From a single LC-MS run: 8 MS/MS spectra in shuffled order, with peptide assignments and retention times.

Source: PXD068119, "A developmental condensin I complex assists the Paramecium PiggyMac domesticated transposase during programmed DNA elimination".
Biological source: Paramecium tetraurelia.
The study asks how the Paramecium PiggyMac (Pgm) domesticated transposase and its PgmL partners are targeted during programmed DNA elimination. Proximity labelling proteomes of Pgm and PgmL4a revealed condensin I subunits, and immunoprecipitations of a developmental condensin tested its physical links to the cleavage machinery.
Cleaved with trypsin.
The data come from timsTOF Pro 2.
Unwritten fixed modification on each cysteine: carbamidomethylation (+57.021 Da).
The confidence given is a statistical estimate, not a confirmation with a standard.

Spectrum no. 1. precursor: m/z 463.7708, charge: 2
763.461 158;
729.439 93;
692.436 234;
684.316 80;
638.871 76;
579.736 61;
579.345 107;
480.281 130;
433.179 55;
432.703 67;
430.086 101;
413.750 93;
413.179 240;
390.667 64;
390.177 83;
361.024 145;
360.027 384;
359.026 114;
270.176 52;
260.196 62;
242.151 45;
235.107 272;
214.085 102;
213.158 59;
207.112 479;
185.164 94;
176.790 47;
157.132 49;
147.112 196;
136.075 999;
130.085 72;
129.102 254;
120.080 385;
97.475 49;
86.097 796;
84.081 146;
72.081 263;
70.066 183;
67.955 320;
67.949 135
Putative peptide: YALVGYLK
Posterior probability: 99%
Marked peaks: y1 147.11 | y2 260.20 | y4 480.28 | y5 579.35 | y6 692.44 | y7 763.46 | b2 235.11 | y1-18 129.10 | y1-17 130.09 | a2 207.11 | int LV-28 185.16 | int LV 213.16 | Imm-V 72.08 | Imm-K-17 84.08 | Imm-L/I 86.10 | Imm-Y 136.08
Recorded at 51.6 min

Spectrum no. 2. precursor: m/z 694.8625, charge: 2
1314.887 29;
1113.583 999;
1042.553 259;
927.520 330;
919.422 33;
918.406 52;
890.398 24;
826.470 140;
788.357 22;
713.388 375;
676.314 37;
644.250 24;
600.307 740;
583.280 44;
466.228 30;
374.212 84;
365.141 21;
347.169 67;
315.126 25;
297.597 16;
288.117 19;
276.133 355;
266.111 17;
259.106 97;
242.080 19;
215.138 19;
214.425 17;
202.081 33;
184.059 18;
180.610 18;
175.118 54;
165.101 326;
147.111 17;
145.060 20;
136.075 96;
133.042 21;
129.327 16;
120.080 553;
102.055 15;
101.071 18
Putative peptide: FQADTLLPEAQR
Posterior probability: 99%
Marked peaks: y1 175.12 | y3 374.21 | y5 600.31 | y6 713.39 | y7 826.47 | y8 927.52 | y9 1042.55 | y10 1113.58 | b2 276.13 | b3 347.17 | y5-17 583.28 | b2-17 259.11 | int TL 215.14 | int ADT 288.12 | int QAD 315.13 | Imm-Q 101.07 | Imm-E 102.06 | Imm-F 120.08
Recorded at 52.9 min

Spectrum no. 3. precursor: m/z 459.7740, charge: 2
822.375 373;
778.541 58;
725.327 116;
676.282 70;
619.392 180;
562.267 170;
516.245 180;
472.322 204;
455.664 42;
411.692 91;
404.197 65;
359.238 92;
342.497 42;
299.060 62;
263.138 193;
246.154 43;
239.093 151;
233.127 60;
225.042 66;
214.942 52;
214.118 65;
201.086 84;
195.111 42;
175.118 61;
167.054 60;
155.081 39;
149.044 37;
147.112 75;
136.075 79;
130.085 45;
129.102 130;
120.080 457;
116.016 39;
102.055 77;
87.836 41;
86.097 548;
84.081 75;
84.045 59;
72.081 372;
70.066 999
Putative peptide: EAVFLIAR
Posterior probability: 99%
Marked peaks: y1 175.12 | y2 246.15 | y3 359.24 | y4 472.32 | y5 619.39 | b2 201.09 | a1 102.06 | Imm-V 72.08 | Imm-E-18 84.05 | Imm-L/I 86.10 | Imm-F 120.08
Recorded at 53.0 min

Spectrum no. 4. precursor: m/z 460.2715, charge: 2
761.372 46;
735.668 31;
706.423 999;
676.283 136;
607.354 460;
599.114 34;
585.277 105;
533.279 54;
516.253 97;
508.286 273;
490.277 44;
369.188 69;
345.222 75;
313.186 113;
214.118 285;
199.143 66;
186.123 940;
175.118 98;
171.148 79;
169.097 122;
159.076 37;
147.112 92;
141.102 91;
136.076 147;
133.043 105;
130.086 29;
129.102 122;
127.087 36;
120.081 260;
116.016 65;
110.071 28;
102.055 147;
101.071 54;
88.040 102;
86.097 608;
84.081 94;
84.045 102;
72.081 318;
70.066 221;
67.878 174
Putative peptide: NVVVYGLR
Posterior probability: 99%
Marked peaks: y1 175.12 | y3 345.22 | y4 508.29 | y5 607.35 | y6 706.42 | b2 214.12 | b3 313.19 | y4-18 490.28 | a2 186.12 | int VV-28 171.15 | int VV 199.14 | Imm-V 72.08 | Imm-L/I 86.10 | Imm-Y 136.08
Recorded at 40.3 min

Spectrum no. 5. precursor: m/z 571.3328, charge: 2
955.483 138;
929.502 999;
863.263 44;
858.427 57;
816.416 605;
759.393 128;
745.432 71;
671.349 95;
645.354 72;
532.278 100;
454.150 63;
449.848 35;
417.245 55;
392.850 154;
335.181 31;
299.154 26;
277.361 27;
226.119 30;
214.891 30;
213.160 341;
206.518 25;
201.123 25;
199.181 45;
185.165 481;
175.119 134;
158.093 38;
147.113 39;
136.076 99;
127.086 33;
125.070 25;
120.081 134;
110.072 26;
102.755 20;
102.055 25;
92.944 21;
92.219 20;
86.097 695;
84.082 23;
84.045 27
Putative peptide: VLLGNLDIER
Posterior probability: 99%
Marked peaks: y1 175.12 | y3 417.25 | y4 532.28 | y5 645.35 | y6 759.39 | y7 816.42 | y8 929.50 | b2 213.16 | y1-17 158.09 | a2 185.17 | Imm-E-18 84.05 | Imm-L/I 86.10 | Imm-E 102.06
Recorded at 59.4 min

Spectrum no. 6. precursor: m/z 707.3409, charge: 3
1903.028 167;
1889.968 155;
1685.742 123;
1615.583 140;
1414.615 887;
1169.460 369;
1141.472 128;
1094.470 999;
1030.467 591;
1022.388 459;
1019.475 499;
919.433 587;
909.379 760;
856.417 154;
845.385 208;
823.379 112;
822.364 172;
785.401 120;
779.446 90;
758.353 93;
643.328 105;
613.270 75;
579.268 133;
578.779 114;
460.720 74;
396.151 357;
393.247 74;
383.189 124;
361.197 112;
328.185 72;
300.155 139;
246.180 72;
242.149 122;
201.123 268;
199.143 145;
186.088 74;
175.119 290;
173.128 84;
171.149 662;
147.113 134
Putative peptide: VVEASLADLQGQSDQM[Oxidation]AWR
Posterior probability: 99%
Marked peaks: y1 175.12 | y2 361.20 | y4 579.27 | y7 909.38 | y9 1094.47 | b2 199.14 | b3 328.19 | b8 785.40 | y5-64 643.33 | y6-64 758.35 | y7-64 845.39 | y9-64 1030.47 | a2 171.15 | int VEA 300.16
Recorded at 60.2 min

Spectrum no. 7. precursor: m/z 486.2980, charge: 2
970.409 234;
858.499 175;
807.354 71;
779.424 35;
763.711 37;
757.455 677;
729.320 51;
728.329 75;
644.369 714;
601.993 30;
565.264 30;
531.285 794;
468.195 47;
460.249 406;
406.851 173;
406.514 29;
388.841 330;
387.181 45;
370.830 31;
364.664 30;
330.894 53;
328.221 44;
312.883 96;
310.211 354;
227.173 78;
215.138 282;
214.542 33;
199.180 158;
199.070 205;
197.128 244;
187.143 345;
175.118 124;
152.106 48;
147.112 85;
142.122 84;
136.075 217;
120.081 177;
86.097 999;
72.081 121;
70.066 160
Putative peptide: LTLLAGVER
Posterior probability: 99%
Marked peaks: y1 175.12 | y4 460.25 | y5 531.29 | y6 644.37 | y7 757.46 | y8 858.50 | b2 215.14 | b3 328.22 | b2-18 197.13 | b3-18 310.21 | a2 187.14 | int LL-28 199.18 | int LL 227.17 | Imm-V 72.08 | Imm-L/I 86.10
Recorded at 50.9 min

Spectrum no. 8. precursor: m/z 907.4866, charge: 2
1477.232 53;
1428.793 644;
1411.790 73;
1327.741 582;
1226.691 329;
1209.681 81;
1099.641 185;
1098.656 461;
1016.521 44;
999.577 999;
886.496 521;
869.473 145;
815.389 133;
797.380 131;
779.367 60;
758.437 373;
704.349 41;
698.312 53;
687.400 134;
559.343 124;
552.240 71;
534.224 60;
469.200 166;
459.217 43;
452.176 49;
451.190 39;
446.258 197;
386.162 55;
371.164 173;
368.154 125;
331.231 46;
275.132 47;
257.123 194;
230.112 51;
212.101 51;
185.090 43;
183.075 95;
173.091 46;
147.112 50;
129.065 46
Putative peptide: EAGQTTQVIQAQLDAIK
Posterior probability: 99%
Marked peaks: y1 147.11 | y3 331.23 | y4 446.26 | y5 559.34 | y6 687.40 | y7 758.44 | y8 886.50 | y9 999.58 | y10 1098.66 | y11 1226.69 | y12 1327.74 | y13 1428.79 | b4 386.16 | b8 815.39 | y8-17 869.47 | y11-17 1209.68 | y13-17 1411.79 | b2-18 183.08 | b4-18 368.15 | b5-18 469.20 | b7-18 698.31 | b8-18 797.38 | a2 173.09 | a3 230.11 | int AG 129.07 | int AGQ 257.12 | int QTTQ 459.22
Recorded at 60.5 min